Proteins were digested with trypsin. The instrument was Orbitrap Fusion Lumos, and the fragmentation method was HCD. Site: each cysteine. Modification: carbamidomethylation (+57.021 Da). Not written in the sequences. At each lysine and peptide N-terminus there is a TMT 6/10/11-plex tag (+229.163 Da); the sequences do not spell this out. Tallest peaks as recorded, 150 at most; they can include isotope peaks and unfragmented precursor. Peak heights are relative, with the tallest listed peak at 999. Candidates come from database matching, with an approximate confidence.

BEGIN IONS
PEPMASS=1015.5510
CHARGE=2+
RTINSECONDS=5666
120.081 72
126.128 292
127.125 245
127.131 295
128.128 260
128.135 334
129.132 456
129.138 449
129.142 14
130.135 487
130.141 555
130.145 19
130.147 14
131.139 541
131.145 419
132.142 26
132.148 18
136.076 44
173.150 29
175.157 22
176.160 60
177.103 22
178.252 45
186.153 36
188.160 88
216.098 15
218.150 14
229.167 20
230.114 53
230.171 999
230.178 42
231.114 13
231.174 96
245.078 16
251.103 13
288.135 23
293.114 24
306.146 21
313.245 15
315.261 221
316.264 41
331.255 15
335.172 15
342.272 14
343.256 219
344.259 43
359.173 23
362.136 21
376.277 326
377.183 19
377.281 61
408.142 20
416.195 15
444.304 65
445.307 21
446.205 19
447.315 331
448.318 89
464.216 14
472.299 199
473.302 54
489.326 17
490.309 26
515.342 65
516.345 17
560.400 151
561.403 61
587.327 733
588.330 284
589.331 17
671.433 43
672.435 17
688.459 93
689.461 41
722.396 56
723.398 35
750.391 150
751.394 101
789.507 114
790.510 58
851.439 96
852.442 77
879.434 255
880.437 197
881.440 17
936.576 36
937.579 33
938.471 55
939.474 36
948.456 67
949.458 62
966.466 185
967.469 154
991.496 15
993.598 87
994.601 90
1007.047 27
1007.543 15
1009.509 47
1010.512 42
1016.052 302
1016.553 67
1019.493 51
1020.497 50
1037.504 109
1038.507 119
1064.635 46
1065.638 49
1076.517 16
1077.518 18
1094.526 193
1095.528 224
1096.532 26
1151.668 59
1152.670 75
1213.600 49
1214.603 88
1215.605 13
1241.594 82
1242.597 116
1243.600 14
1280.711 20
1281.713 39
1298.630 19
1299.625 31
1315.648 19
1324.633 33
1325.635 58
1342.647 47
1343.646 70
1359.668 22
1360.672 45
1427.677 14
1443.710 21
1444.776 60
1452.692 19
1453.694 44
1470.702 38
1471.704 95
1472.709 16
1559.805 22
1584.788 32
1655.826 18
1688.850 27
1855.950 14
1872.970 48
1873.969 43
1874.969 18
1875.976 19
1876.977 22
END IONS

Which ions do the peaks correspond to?
120.081 F immonium
126.128 reporter
127.125 reporter
127.131 reporter
128.128 reporter
128.135 reporter
129.132 reporter
129.138 reporter
129.142 reporter
130.135 reporter
130.141 reporter
130.145 reporter
130.147 reporter
131.139 reporter
131.145 reporter
132.142 reporter isotope
132.148 reporter isotope
136.076 Y immonium
216.098 int SAG
230.114 int TQ
230.171 intact tag
231.174 intact tag isotope
245.078 int ED
288.135 int GFT-H2O
293.114 int YE
306.146 int GFT
315.261 a1
316.264 a1 isotope
343.256 b1
344.259 b1 isotope
359.173 int FTQ-H2O
376.277 y1
377.183 int FTQ
377.281 y1 isotope
408.142 int EDY
444.304 a2
445.307 a2 isotope
447.315 y2
448.318 y2 isotope
472.299 b2
473.302 b2 isotope
560.400 y3
561.403 y3 isotope
587.327 b3
588.330 b3 isotope
589.331 b3 2nd isotope
671.433 y4-NH3
672.435 y4-NH3 isotope
688.459 y4
689.461 y4 isotope
722.396 y11^2
750.391 b4
751.394 b4 isotope
789.507 y5
790.510 y5 isotope
851.439 a5
852.442 a5 isotope
879.434 b5
880.437 b5 isotope
881.440 b5 2nd isotope
936.576 y6
937.579 y6 isotope
938.471 a6
939.474 a6 isotope
948.456 b6-H2O
949.458 b6-H2O isotope
966.466 b6
967.469 b6 isotope
993.598 y7
994.601 y7 isotope
1009.509 a7
1010.512 a7 isotope
1019.493 b7-H2O
1020.497 b7-H2O isotope
1037.504 b7
1038.507 b7 isotope
1064.635 y8
1065.638 y8 isotope
1076.517 b8-H2O
1077.518 b8-H2O isotope
1094.526 b8
1095.528 b8 isotope
1096.532 b8 2nd isotope
1151.668 y9
1152.670 y9 isotope
1213.600 a9
1241.594 b9
1242.597 b9 isotope
1243.600 b9 2nd isotope
1280.711 y10
1324.633 b10-H2O
1342.647 b10
1343.646 b10 isotope
1452.692 b11-H2O
1470.702 b11

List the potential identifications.
IEDYESAGFTQIAK (99%)

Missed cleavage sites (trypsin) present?
The peptide contains none.

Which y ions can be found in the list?
y1, y2, y3, y4, y5, y6, y7, y8, y9, y10 and y11.

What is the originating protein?
Iron-sulfur cluster carrier protein (Dhaf_3049, B8G011), residues 257 to 270.